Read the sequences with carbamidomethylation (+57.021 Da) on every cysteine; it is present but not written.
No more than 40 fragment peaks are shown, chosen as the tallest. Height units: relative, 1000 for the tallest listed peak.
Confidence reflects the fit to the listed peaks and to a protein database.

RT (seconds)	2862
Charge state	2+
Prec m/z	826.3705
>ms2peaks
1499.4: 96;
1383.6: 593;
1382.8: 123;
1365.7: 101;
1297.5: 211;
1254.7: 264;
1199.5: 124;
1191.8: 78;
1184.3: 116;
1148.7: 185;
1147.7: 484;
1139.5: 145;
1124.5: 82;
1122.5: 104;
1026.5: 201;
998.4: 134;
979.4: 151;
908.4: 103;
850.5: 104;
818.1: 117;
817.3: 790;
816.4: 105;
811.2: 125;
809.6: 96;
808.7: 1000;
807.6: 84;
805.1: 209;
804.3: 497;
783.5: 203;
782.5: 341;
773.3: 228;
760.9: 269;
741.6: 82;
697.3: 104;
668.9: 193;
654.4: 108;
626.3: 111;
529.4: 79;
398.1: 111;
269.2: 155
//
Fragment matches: 654.4 -> y5+, 1026.5 -> y8+ +NEE, 1139.5 -> y9+ +I, 1254.7 -> y10+ +D, 1383.6 -> y11+ +E, 760.9 -> y12++ +H, 269.2 -> b2+ +MH, 398.1 -> b3+ +E, 626.3 -> b5+ +DI, 998.4 -> b8+ +NEE, 1184.3 -> b9+ +W, 1297.5 -> b10+ +I, 1499.4 -> b12+ +SD, 1122.5 -> y9-NH3+, 1365.7 -> y11-H2O+, 817.3 -> parent-H2O++
Interpretation: MHEDINEEWISDK(+6) (confidence 99%)
Modifications: a heavy SILAC label on K13
Formula: C64[13C]6H104N18O26S
Error: -1.6 ppm
From protein: NADH-ubiquinone oxidoreductase 75 kDa subunit, mitochondrial (Ndufs1, Q91VD9)
Protein positions: 277-289
Order taken from the database: N6-E8, S11-D12

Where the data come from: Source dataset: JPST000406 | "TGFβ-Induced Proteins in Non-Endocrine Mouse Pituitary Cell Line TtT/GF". The sample analysed here came from Mus musculus. The sample: strain: TtT/GF; material: cultured cells; silac mix: vehicle (light) and SB431542 TGFβ receptor I inhibitor (heavy); fraction: fraction 2. Proteins were cut into peptides with trypsin. MS instrument: LTQ Orbitrap. Fragment masses are of low resolution, good to about 0.5 m/z.